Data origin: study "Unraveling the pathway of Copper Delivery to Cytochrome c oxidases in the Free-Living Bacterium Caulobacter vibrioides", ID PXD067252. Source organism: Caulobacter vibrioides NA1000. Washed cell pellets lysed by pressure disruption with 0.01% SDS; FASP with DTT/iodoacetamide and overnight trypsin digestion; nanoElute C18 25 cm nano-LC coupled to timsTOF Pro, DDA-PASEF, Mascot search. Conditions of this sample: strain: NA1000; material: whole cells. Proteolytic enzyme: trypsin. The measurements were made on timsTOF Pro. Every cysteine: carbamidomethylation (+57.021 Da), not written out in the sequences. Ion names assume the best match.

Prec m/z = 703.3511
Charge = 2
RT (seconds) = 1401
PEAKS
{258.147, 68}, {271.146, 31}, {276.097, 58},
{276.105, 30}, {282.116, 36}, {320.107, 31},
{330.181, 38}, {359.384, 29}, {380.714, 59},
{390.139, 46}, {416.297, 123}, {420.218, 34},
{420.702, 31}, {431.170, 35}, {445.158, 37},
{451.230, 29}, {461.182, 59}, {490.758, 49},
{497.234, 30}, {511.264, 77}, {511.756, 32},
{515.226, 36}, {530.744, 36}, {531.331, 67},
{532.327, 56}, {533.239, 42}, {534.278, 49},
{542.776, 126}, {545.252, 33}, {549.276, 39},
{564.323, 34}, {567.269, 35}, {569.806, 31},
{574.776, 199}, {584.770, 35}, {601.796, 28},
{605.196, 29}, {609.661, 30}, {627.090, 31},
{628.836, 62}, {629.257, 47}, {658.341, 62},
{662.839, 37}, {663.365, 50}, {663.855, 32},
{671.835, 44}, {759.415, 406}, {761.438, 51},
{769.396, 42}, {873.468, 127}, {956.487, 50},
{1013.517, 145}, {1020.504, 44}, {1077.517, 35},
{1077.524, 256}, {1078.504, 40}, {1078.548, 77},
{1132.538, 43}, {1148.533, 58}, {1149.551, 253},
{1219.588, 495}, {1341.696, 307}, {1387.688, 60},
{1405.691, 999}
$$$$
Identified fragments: y3 +LKR (416.297), y4 +D (531.331), y6 +PM (759.415), y7 +N (873.468), y8 +M[Oxidation] (1020.504), y9 +G (1077.517), y10 +A (1148.533), y10++ (574.776), y11 +A (1219.588), b3 +SVA (258.147), b6 +AGM[Oxidation] (533.239), y9-CH4SO (1013.517), y9-NH3++ (530.744), y11-NH3++ (601.796), b6-H2O (515.226), precursor (1405.691)
Candidate: SVAAGM[Oxidation]NPMDLKR, near certain
Error: +1.6 ppm
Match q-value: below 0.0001
Taxon: Caulobacter vibrioides
Residues the ladder does not order: S1-V2, P8-M9, L11-R13